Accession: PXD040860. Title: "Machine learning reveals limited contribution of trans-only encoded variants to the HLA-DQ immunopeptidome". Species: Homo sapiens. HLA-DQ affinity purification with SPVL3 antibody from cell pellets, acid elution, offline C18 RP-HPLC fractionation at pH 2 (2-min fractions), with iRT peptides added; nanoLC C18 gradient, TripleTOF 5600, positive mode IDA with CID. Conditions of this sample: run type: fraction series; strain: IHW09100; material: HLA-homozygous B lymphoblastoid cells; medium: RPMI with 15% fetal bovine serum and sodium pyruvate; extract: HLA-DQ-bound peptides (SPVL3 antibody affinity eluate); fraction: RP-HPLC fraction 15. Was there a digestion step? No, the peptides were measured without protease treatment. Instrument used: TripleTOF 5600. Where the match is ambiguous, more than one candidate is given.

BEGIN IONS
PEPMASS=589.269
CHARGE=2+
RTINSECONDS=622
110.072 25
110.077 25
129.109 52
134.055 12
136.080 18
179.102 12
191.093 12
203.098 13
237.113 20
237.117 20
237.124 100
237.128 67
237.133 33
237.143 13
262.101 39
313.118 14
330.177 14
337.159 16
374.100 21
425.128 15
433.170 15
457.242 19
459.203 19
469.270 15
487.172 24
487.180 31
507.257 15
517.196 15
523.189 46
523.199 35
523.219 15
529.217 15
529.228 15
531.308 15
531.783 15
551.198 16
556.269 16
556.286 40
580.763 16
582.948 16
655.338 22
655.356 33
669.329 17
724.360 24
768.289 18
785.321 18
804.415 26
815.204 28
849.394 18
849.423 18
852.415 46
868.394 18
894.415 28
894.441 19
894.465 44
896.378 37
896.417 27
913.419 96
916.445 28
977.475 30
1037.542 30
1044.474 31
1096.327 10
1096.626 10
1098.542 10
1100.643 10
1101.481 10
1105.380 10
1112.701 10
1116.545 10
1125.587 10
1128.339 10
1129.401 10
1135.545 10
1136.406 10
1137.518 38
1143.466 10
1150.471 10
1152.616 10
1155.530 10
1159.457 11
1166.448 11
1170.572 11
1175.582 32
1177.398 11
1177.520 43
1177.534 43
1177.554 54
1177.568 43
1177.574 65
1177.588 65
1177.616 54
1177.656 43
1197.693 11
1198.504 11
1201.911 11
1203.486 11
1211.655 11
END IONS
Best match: TYKYVNM(ox)QD
Chance of being right: 0.98
Also possible: none close
Molecular formula: C51H76N12O18S; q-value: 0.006; Source protein: NADH dehydrogenase [ubiquinone] iron-sulfur protein 8, mitochondrial (NDUFS8, O00217); Taxon: Homo sapiens; Order not fixed by the main ion series: T1-Y2, N6-M7
Peak annotations: {"237.124": "a2", "913.419": "y7", "523.189": "y4", "852.415": "b7-CH4SO", "1177.520": "precursor", "262.101": "y2", "896.378": "y7-NH3", "1044.474": "b8", "916.445": "b7", "655.338": "b5", "849.423": "y7-CH4SO", "785.321": "y6", "768.289": "y6-NH3", "580.763": "precursor-NH3(2+)", "556.269": "b4"}